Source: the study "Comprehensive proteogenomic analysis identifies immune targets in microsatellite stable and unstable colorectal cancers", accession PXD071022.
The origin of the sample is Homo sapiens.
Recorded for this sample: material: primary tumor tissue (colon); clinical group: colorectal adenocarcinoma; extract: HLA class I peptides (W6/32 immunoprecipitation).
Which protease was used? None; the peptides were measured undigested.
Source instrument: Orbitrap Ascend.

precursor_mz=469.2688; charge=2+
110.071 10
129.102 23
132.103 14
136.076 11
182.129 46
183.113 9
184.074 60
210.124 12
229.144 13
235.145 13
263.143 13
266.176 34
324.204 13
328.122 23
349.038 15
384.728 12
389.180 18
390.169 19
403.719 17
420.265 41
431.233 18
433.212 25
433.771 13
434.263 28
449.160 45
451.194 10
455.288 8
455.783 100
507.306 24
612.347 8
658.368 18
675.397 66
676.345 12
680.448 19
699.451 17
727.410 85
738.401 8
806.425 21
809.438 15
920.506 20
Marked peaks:
ion	m/z
y1+	132.103
y2+	263.143
y4+	431.233
y7+	738.401
y8+	809.438
b5+	507.306
b7+	675.397
b8++	403.719
b2-H2O+	182.129
b2-NH3+	183.113
b7-NH3+	658.368
immonium H	110.071
Proposed peptides: {"KALGHPAML": "99%"}
PTMs: none | Elemental formula: C42H72N12O10S | Monoisotopic mass: 936.5215 Da | Mass error: +1.6 ppm | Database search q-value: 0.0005